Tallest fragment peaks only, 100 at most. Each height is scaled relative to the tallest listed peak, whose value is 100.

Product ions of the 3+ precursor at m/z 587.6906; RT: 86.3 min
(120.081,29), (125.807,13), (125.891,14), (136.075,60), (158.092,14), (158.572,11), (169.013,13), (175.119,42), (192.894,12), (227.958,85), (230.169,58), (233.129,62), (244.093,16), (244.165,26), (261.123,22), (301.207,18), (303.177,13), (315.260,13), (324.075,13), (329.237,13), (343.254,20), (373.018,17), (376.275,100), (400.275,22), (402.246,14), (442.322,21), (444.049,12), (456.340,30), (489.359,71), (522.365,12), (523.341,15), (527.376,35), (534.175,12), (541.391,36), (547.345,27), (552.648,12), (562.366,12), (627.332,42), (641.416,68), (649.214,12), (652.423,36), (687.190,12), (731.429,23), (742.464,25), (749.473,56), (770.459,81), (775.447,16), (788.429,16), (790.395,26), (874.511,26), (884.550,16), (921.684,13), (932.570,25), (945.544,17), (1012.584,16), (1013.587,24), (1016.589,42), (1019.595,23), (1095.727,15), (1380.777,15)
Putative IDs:
#1 [TMT6plex]-LLANELEPYIK[TMT6plex] | confident
PTMs: a TMT 6/10/11-plex tag on the N-terminus and a TMT 6/10/11-plex tag on K11
Molecular formula: C77[13C]8H139N15[15N]2O22
Mass error: +0.6 ppm
Bonds covered: 9 of 10
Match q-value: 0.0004
Order not fixed by the main ion series: L6-E7
Fragment matches:
Imm-Y	136.075
cleaved tag	230.169
a1	315.260
b1	343.254
y1	376.275
b2	456.340
y2	489.359
b3	527.376
b4	641.416
y3	652.423
a5	742.464
y4	749.473
b5	770.459
b7	1012.584

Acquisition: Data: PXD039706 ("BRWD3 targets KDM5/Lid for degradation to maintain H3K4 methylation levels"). The sample analysed here came from Drosophila melanogaster. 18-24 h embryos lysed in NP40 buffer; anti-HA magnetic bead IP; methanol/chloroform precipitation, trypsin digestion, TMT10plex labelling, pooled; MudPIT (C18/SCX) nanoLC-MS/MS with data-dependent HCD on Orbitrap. The sample: material: embryos; time: 18-24 h after egg laying; extract: anti-HA immunoprecipitation; mixed conditions: BRWD3-HA IP and Oregon-R control IP, 3 replicates each. The enzyme used for digestion was trypsin. Spectra from Orbitrap Fusion, fragmentation method HCD.